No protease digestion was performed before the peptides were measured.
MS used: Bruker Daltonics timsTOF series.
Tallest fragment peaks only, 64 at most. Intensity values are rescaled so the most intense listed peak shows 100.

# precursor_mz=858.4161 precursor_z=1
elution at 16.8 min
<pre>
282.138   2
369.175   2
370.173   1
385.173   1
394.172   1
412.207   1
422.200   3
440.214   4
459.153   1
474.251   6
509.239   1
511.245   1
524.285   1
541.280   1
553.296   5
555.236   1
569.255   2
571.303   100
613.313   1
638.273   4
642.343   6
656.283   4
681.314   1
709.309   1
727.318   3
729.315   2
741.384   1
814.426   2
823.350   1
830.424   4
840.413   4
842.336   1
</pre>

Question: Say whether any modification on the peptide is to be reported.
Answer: No reportable modification.

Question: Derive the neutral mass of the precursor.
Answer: From (m/z − 1.00728) × 1 we get 857.409 Da.

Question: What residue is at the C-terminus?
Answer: L/I, that is, leucine or isoleucine.

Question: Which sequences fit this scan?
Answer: DTAPPSSAL [very high, 99%]

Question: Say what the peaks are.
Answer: 282.138 [internal PPS], 369.175 [internal PPSS], 370.173 [internal PPSS+i], 385.173 [b4], 440.214 [internal PPSSA], 474.251 [y5], 553.296 [y6-H2O], 569.255 [b6], 571.303 [y6], 638.273 [b7-H2O], 642.343 [y7], 656.283 [b7], 709.309 [b8-H2O], 727.318 [b8], 840.413 [parent-H2O]